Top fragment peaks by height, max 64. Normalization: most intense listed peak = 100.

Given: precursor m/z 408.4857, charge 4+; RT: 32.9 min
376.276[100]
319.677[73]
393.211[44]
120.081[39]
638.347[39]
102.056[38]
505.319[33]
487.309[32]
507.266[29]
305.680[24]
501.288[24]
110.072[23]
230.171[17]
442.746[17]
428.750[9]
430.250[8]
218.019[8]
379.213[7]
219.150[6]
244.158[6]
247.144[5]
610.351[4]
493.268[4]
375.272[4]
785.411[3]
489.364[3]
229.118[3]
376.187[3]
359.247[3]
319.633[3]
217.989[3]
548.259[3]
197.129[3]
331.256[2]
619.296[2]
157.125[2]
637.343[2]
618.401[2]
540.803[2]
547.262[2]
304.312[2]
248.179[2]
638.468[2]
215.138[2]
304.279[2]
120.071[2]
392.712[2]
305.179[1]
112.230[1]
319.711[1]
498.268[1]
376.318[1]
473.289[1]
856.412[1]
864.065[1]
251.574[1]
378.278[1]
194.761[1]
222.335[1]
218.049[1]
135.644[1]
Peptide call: (+229.16)-AEAHFVELEK(+229.16) - firm
Modified residues: a TMT 6/10/11-plex tag on the N-terminus and a TMT 6/10/11-plex tag on K10; Chemical formula: C69[13C]8H121N15[15N]2O21; Explained intensity: 83%; Bond coverage: 8 of 9; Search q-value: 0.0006; Precursor neutral mass: 1629.914 Da
Assigned peaks: imm E at 102.06, imm H at 110.07, imm F at 120.08, internal-FV-CO at 219.15, internal-VE at 229.12, cleaved tag at 230.17, y2-H2O++ at 244.16, internal-FV at 247.14, b4++ at 319.68, y1-NH3+ at 359.25, internal-FVE at 376.19, y1+ at 376.28, b5++ at 393.21, b2+ at 430.25, b6++ at 442.75, a3+ at 473.29, y2-H2O+ at 487.31, b3+ at 501.29, y2+ at 505.32, b7++ at 507.27, a4+ at 610.35, y3+ at 618.40, b4+ at 638.35, b5+ at 785.41

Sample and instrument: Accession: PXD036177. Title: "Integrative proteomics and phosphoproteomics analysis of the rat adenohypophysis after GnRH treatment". Organism of origin: Rattus norvegicus. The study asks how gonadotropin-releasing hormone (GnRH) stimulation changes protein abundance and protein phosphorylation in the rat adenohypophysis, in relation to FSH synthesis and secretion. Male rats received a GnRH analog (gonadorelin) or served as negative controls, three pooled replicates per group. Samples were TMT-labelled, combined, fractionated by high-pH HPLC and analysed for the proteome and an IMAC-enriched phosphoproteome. Sample details: material: adenohypophysis; multiplexed conditions: negative control and GnRH (gonadorelin) treated. Proteins were digested with trypsin. MS2 spectra: HCD, acquired on Q Exactive HF.